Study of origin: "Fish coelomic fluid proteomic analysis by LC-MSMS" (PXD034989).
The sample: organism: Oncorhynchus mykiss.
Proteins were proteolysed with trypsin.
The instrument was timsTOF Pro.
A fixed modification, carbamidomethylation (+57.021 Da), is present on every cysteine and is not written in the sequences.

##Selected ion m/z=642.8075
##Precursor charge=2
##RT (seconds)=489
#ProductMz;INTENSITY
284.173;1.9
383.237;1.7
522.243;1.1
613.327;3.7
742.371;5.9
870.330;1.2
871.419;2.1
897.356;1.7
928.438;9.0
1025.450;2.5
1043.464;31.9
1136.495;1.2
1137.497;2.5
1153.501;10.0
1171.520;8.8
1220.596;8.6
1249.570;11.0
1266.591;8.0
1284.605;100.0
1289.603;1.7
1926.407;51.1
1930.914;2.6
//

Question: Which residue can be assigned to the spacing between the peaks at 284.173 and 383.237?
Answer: A gap of 99.064 fits valine (V), residue mass 99.068.

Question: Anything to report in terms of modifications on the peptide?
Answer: Negative.

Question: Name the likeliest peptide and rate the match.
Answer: LQDGEETEVHK
How sure: 0.99
Other possibilities: -

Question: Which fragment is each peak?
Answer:
284.173 y2+
383.237 y3+
522.243 y9++
613.327 y5+
742.371 y6+
871.419 y7+
928.438 y8+
1025.450 y9-H2O+
1043.464 y9+
1153.501 y10-H2O+
1171.520 y10+
1284.605 p+

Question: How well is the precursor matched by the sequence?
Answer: The calculated value is m/z 642.8070, and the resulting error is +0.8 ppm.